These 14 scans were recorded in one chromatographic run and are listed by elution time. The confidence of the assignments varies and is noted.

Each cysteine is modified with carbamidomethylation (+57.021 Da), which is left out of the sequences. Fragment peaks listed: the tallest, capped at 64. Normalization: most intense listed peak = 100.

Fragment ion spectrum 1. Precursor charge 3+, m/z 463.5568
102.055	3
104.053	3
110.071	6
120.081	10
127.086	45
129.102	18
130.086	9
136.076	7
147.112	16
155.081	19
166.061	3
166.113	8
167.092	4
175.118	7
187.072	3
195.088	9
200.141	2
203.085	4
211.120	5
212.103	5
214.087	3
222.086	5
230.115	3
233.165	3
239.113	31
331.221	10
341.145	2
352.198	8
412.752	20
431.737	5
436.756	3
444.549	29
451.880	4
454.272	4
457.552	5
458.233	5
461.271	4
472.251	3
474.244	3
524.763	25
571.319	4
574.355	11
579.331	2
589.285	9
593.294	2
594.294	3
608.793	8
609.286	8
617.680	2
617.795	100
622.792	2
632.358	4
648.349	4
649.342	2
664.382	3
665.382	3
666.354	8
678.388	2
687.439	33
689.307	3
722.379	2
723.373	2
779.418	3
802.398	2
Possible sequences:
1. GPGETQLEMDRR - 99%
Precursor error: -2.0 ppm
Bond coverage: 7 of 11
Matched peaks:
y10++ 617.795
a2 127.086
y11+++ 444.549
y8++ 524.763
b2 155.081
y2 331.221
y9++ 589.285
y10-NH3++ 609.286
y2++ 166.113
y10-H2O++ 608.793
y1 175.118
parent-H2O+++ 457.552
b3 212.103
internal-GE 187.072
Imm-E 102.055
y7++ 474.244
Imm-M 104.053
y5-NH3 689.307
internal-TQ 230.115
b4 341.145
Looks chimeric with: THLINSIK, 2+, precursor 463.28. Ions: y1 147.112, b2 239.113, b3 352.198, y4 461.271, y5 574.355, b6 666.354, y6 687.439

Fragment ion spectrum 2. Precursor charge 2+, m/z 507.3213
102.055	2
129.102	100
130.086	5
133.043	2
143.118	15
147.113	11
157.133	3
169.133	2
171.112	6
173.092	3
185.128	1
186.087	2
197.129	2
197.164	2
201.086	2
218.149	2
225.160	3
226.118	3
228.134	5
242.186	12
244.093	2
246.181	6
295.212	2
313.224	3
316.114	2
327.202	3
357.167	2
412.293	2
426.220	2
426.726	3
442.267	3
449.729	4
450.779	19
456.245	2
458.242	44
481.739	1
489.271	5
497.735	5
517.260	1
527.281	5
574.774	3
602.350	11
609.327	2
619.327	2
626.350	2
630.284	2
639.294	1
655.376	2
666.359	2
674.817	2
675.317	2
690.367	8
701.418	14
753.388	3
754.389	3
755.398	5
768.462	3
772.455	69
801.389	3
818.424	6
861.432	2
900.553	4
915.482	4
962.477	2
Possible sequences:
1. LKAVINEVK - 99%
Precursor error: -0.0 ppm
Bond coverage: 7 of 8
Matched peaks:
y1-H2O 129.102
y7 772.455
y8++ 450.779
y6 701.418
b2 242.186
y1 147.113
y5 602.350
y2 246.181
y4 489.271
y1-NH3 130.086
y8 900.553
b3 313.224
y8-NH3++ 442.267
internal-VIN 327.202
b2-NH3 225.160
b7 768.462
Imm-E 102.055
internal-VINE 456.245
b3-H2O 295.212
b4 412.293
Looks chimeric with: VPQATELEK, 2+, precursor 507.78. Ions: b2 197.129, y5 619.327, y6 690.367, y7 818.424, y8 915.482

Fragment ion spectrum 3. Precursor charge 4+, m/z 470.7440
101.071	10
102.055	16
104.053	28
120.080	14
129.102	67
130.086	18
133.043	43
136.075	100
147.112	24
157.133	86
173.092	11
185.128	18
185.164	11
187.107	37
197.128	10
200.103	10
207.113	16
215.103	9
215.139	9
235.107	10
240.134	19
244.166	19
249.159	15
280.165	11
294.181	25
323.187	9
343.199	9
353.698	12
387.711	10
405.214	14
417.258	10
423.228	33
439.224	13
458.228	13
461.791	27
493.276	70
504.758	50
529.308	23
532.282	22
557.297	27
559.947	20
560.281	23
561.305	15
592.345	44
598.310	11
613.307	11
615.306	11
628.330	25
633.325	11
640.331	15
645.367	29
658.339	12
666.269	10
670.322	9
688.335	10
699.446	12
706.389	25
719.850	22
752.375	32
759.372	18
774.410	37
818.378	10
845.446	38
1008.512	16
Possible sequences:
1. AIEKADMLYAEIDRNK - 99%
Precursor error: -2.2 ppm
Bond coverage: 11 of 15
Matched peaks:
Imm-Y 136.075
a2 157.133
y1-H2O 129.102
y8++ 504.758
y7 845.446
y6 774.410
y7++ 423.228
y5 645.367
Imm-M 104.053
b6 628.330
y1 147.112
y4 532.282
y12++ 719.850
b2 185.128
b7 759.372
y1-NH3 130.086
y8 1008.512
internal-YA-CO 207.113
Imm-E 102.055
y9++ 561.305
internal-YA 235.107
y3 417.258
y6++ 387.711
y5++ 323.187
Looks chimeric with: DVKDVTCVAQFK, 3+, precursor 470.57. Ions: b2 215.103, y2 294.181, b3 343.199, b4 458.228, y4 493.276, y5 592.345, b6 658.339, y6 752.375

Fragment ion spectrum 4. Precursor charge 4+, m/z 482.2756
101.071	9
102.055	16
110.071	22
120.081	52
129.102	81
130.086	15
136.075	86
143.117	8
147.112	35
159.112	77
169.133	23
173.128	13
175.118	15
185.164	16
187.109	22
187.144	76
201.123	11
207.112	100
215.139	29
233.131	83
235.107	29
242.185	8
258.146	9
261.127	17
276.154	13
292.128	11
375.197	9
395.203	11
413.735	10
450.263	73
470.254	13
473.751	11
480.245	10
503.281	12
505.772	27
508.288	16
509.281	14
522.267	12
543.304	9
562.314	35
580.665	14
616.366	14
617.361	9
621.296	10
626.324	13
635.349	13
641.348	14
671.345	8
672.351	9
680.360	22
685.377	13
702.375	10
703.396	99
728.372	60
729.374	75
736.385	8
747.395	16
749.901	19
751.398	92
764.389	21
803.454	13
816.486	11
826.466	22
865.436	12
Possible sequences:
1. SVLKEFVLANAKDAGVHK - 90%
Precursor error: -0.1 ppm
Bond coverage: 8 of 17
Matched peaks:
y1-H2O 129.102
a2 159.112
b8-NH3++ 450.263
Imm-F 120.081
y11++ 562.314
y1 147.112
y10++ 505.772
Imm-H 110.071
b2 187.109
y14++ 749.901
Imm-E 102.055
y1-NH3 130.086
y16+++ 580.665
y9++ 470.254
y6 626.324
y13++ 685.377
Looks chimeric with: SFGYIYGR, 2+, precursor 481.74. Ions: y1 175.118, b2 235.107, b3 292.128, y3 395.203, y4 508.288, y5 671.345, y6 728.372

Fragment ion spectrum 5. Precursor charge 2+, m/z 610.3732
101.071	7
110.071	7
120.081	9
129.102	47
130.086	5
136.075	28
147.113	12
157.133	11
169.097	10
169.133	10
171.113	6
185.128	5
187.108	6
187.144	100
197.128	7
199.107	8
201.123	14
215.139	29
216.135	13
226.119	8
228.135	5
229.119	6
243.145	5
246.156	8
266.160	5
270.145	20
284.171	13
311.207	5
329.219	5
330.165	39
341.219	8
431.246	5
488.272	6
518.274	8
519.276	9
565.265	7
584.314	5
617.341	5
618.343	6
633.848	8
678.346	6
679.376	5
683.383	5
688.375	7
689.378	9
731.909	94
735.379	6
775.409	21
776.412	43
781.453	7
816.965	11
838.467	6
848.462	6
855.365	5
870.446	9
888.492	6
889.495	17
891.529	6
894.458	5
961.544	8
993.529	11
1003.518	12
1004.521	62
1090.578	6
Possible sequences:
1. SKLALYINKLG - 60%
Matched peaks:
Imm-Y 136.075
b2 216.135
b2-NH3 199.107
y2-H2O 171.113
y8 891.529
b3 329.219
b3-H2O 311.207
Looks chimeric with: TLDISAVSFHK, 2+, precursor 609.33. Ions: y1 147.113, b2 215.139, y2 284.171, b3 330.165, y4 518.274, y5 617.341, y6 688.375, y7 775.409, y8 888.492, y9 1003.518

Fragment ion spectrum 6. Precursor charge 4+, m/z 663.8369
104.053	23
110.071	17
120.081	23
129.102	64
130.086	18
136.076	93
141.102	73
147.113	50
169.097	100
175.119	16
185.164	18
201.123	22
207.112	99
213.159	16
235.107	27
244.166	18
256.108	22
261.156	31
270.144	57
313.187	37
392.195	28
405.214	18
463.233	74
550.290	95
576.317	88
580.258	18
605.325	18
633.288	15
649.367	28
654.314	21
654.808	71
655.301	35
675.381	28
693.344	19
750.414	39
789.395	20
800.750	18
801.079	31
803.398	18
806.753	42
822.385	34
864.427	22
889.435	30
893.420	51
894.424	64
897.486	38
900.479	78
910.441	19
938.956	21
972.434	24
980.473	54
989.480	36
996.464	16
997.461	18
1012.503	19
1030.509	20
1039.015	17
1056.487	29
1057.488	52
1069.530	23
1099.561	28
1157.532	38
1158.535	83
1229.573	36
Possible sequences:
1. AYDSTLNKVNDREVVDGTVIAMNK - 90%
Precursor error: -1.5 ppm
Bond coverage: 10 of 23
Matched peaks:
a2 207.112
Imm-Y 136.076
y5 576.317
y4 463.233
y1-H2O 129.102
b18-H2O++ 980.473
y1 147.113
y22+++ 806.753
b18++ 989.480
y2 261.156
y6 675.381
y3 392.195
b2 235.107
Imm-M 104.053
b17++ 938.956
y10-NH3 1030.509
b16++ 910.441
y1-NH3 130.086
b14++ 803.398
b19++ 1039.015
b6-H2O 633.288
Looks chimeric with: GSDGDFTFQNIK, 2+, precursor 664.81. Ions: y5 649.367, y6 750.414, y7 897.486, y8 1012.503, y9 1069.530

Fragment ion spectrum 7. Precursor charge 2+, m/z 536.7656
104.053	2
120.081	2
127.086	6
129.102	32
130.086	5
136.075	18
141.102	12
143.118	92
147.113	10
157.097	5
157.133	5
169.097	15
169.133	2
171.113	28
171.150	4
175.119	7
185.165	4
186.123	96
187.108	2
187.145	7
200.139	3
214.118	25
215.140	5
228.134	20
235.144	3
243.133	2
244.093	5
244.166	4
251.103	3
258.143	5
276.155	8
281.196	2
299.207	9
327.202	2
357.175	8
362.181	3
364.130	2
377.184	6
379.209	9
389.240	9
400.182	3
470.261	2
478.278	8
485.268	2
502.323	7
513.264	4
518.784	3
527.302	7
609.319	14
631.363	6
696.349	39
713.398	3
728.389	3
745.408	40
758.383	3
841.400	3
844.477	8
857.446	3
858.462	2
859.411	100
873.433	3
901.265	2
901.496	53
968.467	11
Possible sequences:
1. NVYSMVGFR - 99%
Precursor error: -0.5 ppm
Bond coverage: 6 of 8
Matched peaks:
y7 859.411
a2 186.123
y6 696.349
internal-VG-CO 129.102
b2 214.118
Imm-Y 136.075
y5 609.319
y3 379.209
y4 478.278
y1 175.119
b3 377.184
internal-VG 157.097
y7-H2O 841.400
y3-NH3 362.181
internal-YS 251.103
Imm-M 104.053
Imm-F 120.081
Looks chimeric with: GLGVNELLEK, 2+, precursor 536.31. Ions: y1 147.113, b2 171.113, b3 228.134, y2 276.155, b4 327.202, y3 389.240, y4 502.323, y5 631.363, y6 745.408, y7 844.477, y8 901.496

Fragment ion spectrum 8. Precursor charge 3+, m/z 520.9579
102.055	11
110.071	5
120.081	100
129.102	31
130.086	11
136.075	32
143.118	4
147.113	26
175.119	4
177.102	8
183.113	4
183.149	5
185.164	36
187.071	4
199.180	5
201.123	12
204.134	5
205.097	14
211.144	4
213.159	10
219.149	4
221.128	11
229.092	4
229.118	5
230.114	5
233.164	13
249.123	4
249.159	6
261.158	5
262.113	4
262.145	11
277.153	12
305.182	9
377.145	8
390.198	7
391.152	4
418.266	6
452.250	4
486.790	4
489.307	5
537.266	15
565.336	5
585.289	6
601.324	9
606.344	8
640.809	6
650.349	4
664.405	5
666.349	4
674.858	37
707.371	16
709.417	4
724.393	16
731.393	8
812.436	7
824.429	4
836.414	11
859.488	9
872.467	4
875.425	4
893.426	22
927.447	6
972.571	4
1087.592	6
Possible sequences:
1. IVFNDIKQELVDK - 99%
Precursor error: -2.6 ppm
Bond coverage: 7 of 12
Matched peaks:
Imm-F 120.081
y11++ 674.858
a2 185.164
y1-H2O 129.102
y1 147.113
y12++ 724.393
internal-DI-CO 201.123
y1-NH3 130.086
Imm-E 102.055
b2 213.159
y10++ 601.324
y7 859.488
y6 731.393
internal-FND 377.145
internal-DI 229.118
y11-NH3++ 666.349
y8++ 486.790
y8 972.571
Looks chimeric with: FGEGIFGADK, 2+, precursor 520.76. Ions: b2 205.097, y4 390.198, y5 537.266, y6 650.349, y7 707.371, y8 836.414

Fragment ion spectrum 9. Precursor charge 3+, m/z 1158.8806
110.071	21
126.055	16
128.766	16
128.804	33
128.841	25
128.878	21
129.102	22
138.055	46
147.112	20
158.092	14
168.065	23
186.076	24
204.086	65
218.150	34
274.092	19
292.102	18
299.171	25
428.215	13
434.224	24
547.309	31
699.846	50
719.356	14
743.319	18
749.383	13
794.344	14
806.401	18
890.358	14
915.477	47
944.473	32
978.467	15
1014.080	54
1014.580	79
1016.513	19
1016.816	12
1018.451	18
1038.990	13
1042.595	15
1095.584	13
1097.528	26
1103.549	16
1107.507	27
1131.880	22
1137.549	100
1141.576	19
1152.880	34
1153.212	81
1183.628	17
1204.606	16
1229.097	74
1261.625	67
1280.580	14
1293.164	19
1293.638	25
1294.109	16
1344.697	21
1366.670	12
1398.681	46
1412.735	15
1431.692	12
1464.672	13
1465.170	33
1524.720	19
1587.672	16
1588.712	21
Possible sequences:
1. NALEDAEM(+15.99)KPEEVDYINVHGTSTPVGDISEAK - 99%
Precursor error: +1.6 ppm
Bond coverage: 19 of 31
Matched peaks:
parent-CH4SO+++ 1137.549
parent-NH3+++ 1153.212
y23++ 1229.097
y13 1261.625
y14++ 699.846
y9 915.477
y14 1398.681
y2 218.150
parent-H2O+++ 1152.880
b27++ M+1 1465.170
y18++ 944.473
y5 547.309
b19++ 1107.507
b3 299.171
y4 434.224
y1-H2O 129.102
Imm-H 110.071
y29++ 1588.712
y1 147.112
y10 1016.513
y16++ 806.401
b7 743.319
b9 1018.451
y11 1103.549
y12 1204.606
b14 1587.672
b8 890.358
a2 158.092
y7 719.356
b14++ 794.344
b23++ 1280.580
b27++ 1464.672
y15++ 749.383
b4 428.215
y25++ 1366.670

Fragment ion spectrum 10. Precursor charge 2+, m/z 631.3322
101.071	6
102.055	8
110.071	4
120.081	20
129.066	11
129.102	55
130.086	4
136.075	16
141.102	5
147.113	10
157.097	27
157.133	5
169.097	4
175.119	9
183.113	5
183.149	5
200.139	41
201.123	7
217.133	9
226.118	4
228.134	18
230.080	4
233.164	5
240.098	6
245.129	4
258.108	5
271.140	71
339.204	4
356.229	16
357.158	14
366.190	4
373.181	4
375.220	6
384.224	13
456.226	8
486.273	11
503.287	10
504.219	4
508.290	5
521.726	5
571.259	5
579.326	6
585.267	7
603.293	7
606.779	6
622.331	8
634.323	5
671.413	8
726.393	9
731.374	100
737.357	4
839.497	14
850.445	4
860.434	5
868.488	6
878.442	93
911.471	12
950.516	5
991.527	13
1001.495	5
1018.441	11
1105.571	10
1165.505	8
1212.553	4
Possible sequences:
1. GVNIFPMQVEK - 99%
Precursor error: -3.0 ppm
Bond coverage: 7 of 10
Matched peaks:
y6 731.374
y7 878.442
b3 271.140
a2 129.102
internal-NI-CO 200.139
b2 157.097
Imm-F 120.081
internal-NI 228.134
a4 356.229
internal-PMQ 357.158
b4 384.224
y8 991.527
y9 1105.571
y1 147.113
internal-FP-CO 217.133
internal-PMQV 456.226
parent-H2O++ 622.331
Imm-E 102.055
internal-PMQVE 585.267
Imm-Q 101.071
y3 375.220
y5 634.323
y7-H2O 860.434
internal-FP 245.129
y1-NH3 130.086
y6++ 366.190
Looks chimeric with: KVVVAEQNLGQFAGYLR, 3+, precursor 631.35. Ions: y1 175.119, y4 508.290, y5 579.326, y6 726.393, b8 868.488, y8 911.471

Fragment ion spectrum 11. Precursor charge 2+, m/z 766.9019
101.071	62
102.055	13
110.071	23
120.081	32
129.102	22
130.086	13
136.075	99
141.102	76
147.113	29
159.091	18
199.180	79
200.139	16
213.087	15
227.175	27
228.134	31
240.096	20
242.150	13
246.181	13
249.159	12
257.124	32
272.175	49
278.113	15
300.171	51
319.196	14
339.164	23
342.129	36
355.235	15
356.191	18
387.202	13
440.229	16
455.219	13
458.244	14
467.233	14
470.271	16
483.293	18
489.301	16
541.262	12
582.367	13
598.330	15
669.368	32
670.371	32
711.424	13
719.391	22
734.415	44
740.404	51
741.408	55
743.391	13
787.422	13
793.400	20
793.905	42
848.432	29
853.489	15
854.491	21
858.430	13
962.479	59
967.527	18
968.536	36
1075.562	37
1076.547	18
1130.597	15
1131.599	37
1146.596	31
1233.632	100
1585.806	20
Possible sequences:
1. IWSALNETEGLTAK - 99%
Precursor error: +0.7 ppm
Bond coverage: 9 of 13
Matched peaks:
y12 1233.632
y9 962.479
b2 300.171
a2 272.175
y10 1075.562
y11 1146.596
y1 147.113
y8 848.432
y1-H2O 129.102
y7 719.391
Imm-W 159.091
y2-H2O 200.139
y5 489.301
b4-H2O 440.229
b4 458.244
y3 319.196
y1-NH3 130.086
Imm-E 102.055
b3 387.202
Looks chimeric with: IIQQVQPDEIYNLAAQSHVK, 3+, precursor 765.41. Ions: b2 227.175, y2 246.181, b3 355.235, y4 470.271, b4 483.293, y5 598.330, y6 669.368, y7 740.404, y8 853.489, y9 967.527, y10 1130.597

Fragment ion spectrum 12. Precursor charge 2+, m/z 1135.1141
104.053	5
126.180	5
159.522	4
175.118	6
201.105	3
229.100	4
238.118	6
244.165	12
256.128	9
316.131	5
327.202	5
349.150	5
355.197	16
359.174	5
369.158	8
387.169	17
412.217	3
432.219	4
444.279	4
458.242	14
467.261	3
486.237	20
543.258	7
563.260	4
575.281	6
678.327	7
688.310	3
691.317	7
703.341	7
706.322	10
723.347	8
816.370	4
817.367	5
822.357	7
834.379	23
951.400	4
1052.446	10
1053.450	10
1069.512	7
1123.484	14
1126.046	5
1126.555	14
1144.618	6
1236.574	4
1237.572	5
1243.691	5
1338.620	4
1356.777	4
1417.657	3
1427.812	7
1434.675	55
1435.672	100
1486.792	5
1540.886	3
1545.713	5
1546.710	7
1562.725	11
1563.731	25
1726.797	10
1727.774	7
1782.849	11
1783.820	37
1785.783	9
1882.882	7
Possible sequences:
1. LGMNGQQIALVLDKQTDSLPK - 90%
Precursor error: -0.5 ppm
Bond coverage: 7 of 20
Matched peaks:
y2 244.165
y13 1427.812
y10 1144.618
Imm-M 104.053
y11 1243.691
y12 1356.777
y4 444.279
y14 1540.886
Looks chimeric with: MPSAVGYQPTLATEMGAMQER, 2+, precursor 1134.53. Ions: y1 175.118, b2 229.100, b3 316.131, b4 387.169, y3 432.219, b5 486.237, b6 543.258, y4 563.260, y6 691.317, b7 706.322, y7 822.357, b8 834.379, y8 951.400, y9 1052.446, y10 1123.484, y11 1236.574, y13 1434.675, y14 1562.725

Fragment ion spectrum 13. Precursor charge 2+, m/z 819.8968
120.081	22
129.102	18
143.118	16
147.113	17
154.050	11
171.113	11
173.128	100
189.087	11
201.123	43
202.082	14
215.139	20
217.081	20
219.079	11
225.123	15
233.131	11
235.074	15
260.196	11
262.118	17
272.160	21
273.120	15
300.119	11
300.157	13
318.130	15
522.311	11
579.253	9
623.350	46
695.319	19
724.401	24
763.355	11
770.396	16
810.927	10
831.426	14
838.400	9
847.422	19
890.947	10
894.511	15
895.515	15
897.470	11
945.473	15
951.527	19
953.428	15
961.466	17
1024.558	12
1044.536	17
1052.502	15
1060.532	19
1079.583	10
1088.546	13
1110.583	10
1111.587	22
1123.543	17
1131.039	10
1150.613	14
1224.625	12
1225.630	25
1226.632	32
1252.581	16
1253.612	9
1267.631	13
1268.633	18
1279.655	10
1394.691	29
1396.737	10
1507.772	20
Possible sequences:
1. SMFNVVNPDM(+15.99)IVEK - 85%
Precursor error: -0.2 ppm
Bond coverage: 5 of 13
Matched peaks:
Imm-F 120.081
y9 1060.532
y7 847.422
y1-H2O 129.102
y8 961.466
y1 147.113
b2 219.079
y8-CH4SO 897.470
b5 579.253

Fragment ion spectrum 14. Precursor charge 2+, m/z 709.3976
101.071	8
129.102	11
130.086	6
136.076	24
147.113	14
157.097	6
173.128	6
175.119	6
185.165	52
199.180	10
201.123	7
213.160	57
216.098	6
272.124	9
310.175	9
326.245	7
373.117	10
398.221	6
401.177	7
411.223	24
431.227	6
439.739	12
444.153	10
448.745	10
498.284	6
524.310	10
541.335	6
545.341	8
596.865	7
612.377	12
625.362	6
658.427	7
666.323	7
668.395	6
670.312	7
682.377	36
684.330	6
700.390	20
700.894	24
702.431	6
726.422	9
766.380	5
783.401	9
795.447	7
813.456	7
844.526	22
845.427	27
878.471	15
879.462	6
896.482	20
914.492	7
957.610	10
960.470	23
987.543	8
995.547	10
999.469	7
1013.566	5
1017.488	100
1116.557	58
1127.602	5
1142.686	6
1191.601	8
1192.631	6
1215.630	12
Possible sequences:
1. QM(+15.99)NALSVLGLLSR - 90%
Precursor error: +3.4 ppm
Bond coverage: 6 of 12
Matched peaks:
parent-H2O++ M+1 700.894
y8 844.526
parent-H2O++ 700.390
b3-NH3 373.117
y9 957.610
b4-NH3 444.153
a1 101.071
y5 545.341
y6 658.427
y11 1142.686
y1 175.119
Looks chimeric with: IVISQANSTVVGDYGTITYK, 3+, precursor 710.38. Ions: y1 147.113, b2 213.160, y2 310.175, b3 326.245, y3 411.223, y4 524.310, b5 541.335, y6 682.377, b9 914.492, y8 960.470, b10 1013.566, y9 1017.488, y10 1116.557, y11 1215.630

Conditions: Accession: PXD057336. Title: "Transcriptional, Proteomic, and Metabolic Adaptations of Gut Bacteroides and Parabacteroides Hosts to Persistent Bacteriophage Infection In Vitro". Proteins were cut into peptides with trypsin. Spectra were recorded on Orbitrap Exploris 480 using HCD fragmentation.